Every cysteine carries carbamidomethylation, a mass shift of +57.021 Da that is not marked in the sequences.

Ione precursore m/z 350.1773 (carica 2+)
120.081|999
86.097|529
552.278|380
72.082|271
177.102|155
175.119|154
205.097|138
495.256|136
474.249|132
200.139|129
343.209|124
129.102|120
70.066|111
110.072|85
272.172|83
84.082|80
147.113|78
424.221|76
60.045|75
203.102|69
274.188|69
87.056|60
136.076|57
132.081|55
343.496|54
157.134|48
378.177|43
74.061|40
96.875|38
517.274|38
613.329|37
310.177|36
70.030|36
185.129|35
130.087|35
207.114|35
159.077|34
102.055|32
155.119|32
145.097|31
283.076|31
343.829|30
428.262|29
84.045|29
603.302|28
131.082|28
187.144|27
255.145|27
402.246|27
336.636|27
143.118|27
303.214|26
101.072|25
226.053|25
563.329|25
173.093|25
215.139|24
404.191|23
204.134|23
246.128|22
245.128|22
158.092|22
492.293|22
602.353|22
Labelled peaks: 147.113 y1, 310.177 y2, 424.221 y4, 495.256 y5, 552.278 y6, 205.097 b2, 129.102 y1-H2O, 130.087 y1-NH3, 177.102 a2, 84.082 imm(K-NH3), 120.081 imm(F), 136.076 imm(Y)
Suggested sequence: FGAGGYK
Estimated probability: 98%
Modified residues: none; Theoretical neutral mass: 698.3388 Da; Mass error: +1.8 ppm; Matched intensity: 43%; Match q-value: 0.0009; Precursor neutral mass: 698.340 Da; Order not shown by the fragments: none

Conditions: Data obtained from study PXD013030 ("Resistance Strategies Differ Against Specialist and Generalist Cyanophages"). Proteins were digested with trypsin. Data were collected with HCD fragmentation on Q Exactive.